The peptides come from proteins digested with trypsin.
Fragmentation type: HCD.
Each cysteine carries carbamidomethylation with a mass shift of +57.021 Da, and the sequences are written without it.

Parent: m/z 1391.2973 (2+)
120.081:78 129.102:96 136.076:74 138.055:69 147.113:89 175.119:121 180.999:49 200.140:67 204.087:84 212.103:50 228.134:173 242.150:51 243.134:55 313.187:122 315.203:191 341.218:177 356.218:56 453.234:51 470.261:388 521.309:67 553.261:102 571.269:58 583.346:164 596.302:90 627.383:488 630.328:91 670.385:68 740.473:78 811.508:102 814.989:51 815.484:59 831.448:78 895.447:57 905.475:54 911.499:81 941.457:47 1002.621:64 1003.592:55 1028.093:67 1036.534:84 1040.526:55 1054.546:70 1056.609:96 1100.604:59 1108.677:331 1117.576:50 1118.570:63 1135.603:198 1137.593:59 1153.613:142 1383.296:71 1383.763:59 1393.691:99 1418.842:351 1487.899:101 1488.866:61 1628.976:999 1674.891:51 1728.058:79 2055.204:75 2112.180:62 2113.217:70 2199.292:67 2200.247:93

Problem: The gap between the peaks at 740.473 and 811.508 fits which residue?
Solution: The interval measures 71.035 and matches alanine (A), residue mass 71.037.

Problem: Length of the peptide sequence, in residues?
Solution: 27 residues.

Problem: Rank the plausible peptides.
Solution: NLLEISGPETVPLPNVPSIALPSKPAK
Est. probability: 99%

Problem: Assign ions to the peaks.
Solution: 147.113 y1, 315.203 y3, 627.383 y6, 740.473 y7, 811.508 y8, 1108.677 y11, 1418.842 y14, 1628.976 y16, 814.989 y16(2+), 1728.058 y17, 2055.204 y20, 1028.093 y20(2+), 1056.609 y21(2+), 228.134 b2, 341.218 b3, 470.261 b4, 583.346 b5, 670.385 b6, 1054.546 b10, 1153.613 b11, 129.102 y1-H2O, 453.234 b4-NH3, 1036.534 b10-H2O, 1135.603 b11-H2O, 200.140 a2, 212.103 internal PN, 243.134 internal LE, 313.187 internal PSK, 356.218 internal LLE, 521.309 internal PLPNV, 815.484 y16(2+)+i

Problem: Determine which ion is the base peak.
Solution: The identity of the m/z 1628.976 peak is y16: the last 16 residues (PLPNVPSIALPSKPAK), charge 1+.

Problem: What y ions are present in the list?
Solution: y1, y3, y6, y7, y8, y11, y14, y16, y17, y20 and y21.

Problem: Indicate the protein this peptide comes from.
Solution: Charged multivesicular body protein 4b (CHMP4B, Q9H444), residues 179 to 205.

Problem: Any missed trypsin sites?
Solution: There are none.